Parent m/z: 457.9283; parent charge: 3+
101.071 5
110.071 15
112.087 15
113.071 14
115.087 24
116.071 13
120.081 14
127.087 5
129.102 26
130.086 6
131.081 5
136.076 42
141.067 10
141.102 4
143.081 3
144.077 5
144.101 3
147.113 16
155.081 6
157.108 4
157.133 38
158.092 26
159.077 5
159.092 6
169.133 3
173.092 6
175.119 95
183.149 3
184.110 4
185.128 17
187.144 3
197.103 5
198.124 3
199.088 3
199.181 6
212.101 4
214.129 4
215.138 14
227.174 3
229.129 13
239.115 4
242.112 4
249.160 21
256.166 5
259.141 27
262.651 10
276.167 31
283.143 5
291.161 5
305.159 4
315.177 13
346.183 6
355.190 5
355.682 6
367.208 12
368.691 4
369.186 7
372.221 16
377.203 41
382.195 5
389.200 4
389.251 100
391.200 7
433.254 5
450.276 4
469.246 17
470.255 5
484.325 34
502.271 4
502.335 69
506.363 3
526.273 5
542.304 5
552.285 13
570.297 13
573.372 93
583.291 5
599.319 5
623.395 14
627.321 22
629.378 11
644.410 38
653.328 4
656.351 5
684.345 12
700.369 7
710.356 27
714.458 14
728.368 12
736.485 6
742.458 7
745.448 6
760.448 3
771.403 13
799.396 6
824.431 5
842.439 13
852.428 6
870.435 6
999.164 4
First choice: GRTPGTGTAAILTR (0.99)
PTMs: none | Precursor mass error: +0.0 ppm | Share of listed intensity explained: 64% | Bond coverage: 11 of 13 | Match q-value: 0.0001 | Order not shown by the fragments: G1-R2, P4-G5
Assigned peaks: 389.25 (y3); 175.12 (y1); 573.37 (y5); 502.34 (y4); 157.13 (AI-CO internal); 644.41 (y6); 484.33 (y4-H2O); 276.17 (y2); 710.36 (b8-H2O); 259.14 (y2-NH3); 158.09 (b3++); 115.09 (AA-CO internal); 627.32 (b7); 185.13 (AI internal); 469.25 (b5); 372.22 (y3-NH3); 112.09 (R-NH3 immonium); 215.14 (LT internal); 315.18 (b3); 570.30 (b6); 552.29 (b6-H2O); 728.37 (b8); 141.07 (GT-H2O internal); 391.20 (b9-H2O++); 700.37 (a8); 155.08 (PG internal); 852.43 (b10-H2O); 173.09 (TA internal); 355.68 (b8-H2O++); 199.18 (IL-CO internal); 745.45 (y7); 799.40 (b9); 870.44 (b10); 159.08 (GT internal); 256.17 (AAI internal); 197.10 (b2-NH3); 542.30 (a6); 127.09 (PG-CO internal); 131.08 (GT-CO internal); 305.16 (b7-H2O++); 214.13 (b2); 157.11 (y1-H2O); 227.17 (IL internal); 143.08 (AA internal); 187.14 (LT-CO internal)

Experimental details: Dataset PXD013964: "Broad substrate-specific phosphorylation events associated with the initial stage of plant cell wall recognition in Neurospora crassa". Derived from Neurospora crassa. Sample details: strain: FGSC 2489; genotype: wild type; medium: Vogel's salts, pre-grown on 2% sucrose; treatment: glucomannodextrins; dose: 2 mM; time: 2 minute. The proteins had been digested by trypsin. MS used: Q Exactive.